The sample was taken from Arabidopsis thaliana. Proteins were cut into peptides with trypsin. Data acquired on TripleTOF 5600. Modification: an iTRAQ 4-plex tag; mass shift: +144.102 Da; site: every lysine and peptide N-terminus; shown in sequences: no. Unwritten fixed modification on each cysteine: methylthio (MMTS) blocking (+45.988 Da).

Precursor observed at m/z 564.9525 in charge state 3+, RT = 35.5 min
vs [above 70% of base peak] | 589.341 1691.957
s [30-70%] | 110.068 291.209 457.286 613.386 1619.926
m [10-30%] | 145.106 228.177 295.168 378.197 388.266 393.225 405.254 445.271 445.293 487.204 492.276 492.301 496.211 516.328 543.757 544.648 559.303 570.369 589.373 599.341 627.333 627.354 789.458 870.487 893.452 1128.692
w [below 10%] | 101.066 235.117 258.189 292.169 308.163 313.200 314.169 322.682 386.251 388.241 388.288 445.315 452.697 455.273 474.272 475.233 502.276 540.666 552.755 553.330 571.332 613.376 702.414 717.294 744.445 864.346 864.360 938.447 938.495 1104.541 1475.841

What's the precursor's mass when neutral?
Neutral mass: 1691.836 Da; formula: (m/z − 1.00728) × 3.

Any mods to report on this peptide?
No modification to report.

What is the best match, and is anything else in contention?
FTPHQCSLPSNK (0.99)

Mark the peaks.
589.341 → y4
291.209 → y1
110.068 → imm(H)
378.197 → b5^2
487.204 → b7-H2O^2
405.254 → y2
599.341 → a4
627.333 → b4
393.225 → b2
543.757 → b8-H2O^2
496.211 → b7^2
789.458 → y6
295.168 → y4^2
938.447 → y7
314.169 → b4^2
702.414 → y5
452.697 → b6^2
571.332 → y4-H2O
552.755 → b8^2
474.272 → y3-H2O

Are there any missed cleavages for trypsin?
There are none.

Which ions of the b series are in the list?
b2, b4, b5, b6, b7 and b8.

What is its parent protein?
At5g48430 (MJE7.6, Q9LV70), residues 87 to 98; the same sequence is also encoded elsewhere (other genes: 1).

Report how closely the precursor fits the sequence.
The expected m/z is 564.9528, making the error -0.6 ppm.